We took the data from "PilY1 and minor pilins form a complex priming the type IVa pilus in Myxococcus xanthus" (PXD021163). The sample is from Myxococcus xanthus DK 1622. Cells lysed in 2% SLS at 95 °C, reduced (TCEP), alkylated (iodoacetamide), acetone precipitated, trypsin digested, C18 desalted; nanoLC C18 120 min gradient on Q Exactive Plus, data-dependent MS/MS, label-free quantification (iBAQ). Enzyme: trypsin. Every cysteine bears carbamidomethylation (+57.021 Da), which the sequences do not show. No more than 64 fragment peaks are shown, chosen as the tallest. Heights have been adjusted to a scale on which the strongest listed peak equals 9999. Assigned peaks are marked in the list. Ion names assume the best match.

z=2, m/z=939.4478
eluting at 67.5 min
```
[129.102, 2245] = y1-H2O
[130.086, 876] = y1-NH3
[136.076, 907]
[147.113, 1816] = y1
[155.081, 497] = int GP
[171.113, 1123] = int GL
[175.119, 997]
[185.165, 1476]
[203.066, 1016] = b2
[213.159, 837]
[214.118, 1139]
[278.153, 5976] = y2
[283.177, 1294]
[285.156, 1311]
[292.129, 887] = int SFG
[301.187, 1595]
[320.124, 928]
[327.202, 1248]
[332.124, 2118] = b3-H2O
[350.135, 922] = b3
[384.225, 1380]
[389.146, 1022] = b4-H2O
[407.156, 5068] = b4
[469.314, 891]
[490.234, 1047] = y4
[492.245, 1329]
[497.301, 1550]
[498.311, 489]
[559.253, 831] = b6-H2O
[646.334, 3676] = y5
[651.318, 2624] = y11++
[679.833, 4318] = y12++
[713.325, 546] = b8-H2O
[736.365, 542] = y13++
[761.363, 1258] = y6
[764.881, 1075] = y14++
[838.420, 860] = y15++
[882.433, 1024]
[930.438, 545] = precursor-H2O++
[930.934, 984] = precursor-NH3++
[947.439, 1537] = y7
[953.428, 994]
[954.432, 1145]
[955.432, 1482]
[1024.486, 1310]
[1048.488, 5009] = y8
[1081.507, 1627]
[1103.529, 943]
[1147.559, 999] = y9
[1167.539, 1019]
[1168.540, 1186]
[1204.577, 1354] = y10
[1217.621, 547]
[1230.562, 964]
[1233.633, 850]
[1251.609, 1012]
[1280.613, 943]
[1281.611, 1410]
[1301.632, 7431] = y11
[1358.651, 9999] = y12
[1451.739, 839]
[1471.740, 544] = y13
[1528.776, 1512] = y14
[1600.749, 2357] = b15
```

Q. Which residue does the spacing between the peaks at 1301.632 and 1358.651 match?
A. Here the gap is 57.019, a match for glycine (G) with its residue mass of 57.021.

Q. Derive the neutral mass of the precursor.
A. Taking the proton mass 1.00728 off the m/z and then multiplying by 2 gives 1876.881 Da.

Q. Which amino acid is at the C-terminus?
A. K, lysine.

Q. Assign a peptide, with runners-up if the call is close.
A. DSFGLGPGVTWDRPDMK (0.99)

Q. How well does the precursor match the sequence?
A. The calculated m/z comes out at 939.4462, for an error of +1.7 ppm.

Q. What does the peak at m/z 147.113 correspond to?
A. m/z 147.113 is due to y1, that is, the last residue (K), charge 1+.

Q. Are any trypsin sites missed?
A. None.